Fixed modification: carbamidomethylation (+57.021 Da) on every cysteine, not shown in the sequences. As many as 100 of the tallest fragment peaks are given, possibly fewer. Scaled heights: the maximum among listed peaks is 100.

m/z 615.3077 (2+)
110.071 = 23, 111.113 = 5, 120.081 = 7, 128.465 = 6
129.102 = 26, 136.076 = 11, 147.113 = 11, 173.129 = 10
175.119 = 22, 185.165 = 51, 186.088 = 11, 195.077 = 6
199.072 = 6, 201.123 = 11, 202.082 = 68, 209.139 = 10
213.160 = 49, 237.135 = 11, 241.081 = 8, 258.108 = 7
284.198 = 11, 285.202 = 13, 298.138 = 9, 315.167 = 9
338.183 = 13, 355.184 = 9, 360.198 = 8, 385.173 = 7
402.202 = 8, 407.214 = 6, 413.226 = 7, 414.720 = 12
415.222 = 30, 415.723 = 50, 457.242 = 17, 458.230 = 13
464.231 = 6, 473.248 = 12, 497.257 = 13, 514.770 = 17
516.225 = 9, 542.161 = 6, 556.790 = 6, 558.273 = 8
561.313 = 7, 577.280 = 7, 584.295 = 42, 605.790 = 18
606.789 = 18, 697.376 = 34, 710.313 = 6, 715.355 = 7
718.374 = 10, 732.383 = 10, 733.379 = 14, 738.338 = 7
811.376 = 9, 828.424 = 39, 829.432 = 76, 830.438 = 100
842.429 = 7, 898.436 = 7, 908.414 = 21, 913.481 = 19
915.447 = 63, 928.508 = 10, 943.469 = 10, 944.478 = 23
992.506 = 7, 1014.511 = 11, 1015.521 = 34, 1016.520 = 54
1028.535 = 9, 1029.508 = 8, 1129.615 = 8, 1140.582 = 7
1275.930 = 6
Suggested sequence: SNLSMISHGQR
Confidence: 0.99
Modifications: none | Chemical formula: C49H84N18O17S | Calculated mass: 1228.5983 Da | Matched intensity: 31% | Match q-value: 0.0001 | Protein match: STE20-related kinase adapter protein alpha (Strada, Q3UUJ4) | Protein's organism: Mus musculus | Measured neutral mass: 1228.601 Da | Residues whose order the peaks leave open: S1-N2, G9-Q10
Interpreted peaks: imm. H 110.07; y1 175.12; b2 202.08; b3-NH3 298.14; b3 315.17; internal ISH 338.18; y3 360.20; b4-NH3 385.17; b4 402.20; y8²⁺ 458.23; y4 497.26; y9²⁺ 514.77; y5 584.30; precursor-NH3²⁺ 606.79; y6 697.38; b7-H2O 715.36; y7 828.42; y8-NH3 898.44; y8 915.45; y9 1028.54

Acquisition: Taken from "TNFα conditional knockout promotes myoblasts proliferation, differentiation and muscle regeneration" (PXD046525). Source species: Mus musculus. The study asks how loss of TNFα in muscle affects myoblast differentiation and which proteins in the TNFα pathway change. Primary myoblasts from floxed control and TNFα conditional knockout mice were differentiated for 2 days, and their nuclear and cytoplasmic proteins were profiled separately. The digestion used trypsin. Fragmentation was carried out by HCD, with Orbitrap Exploris 480 as the instrument.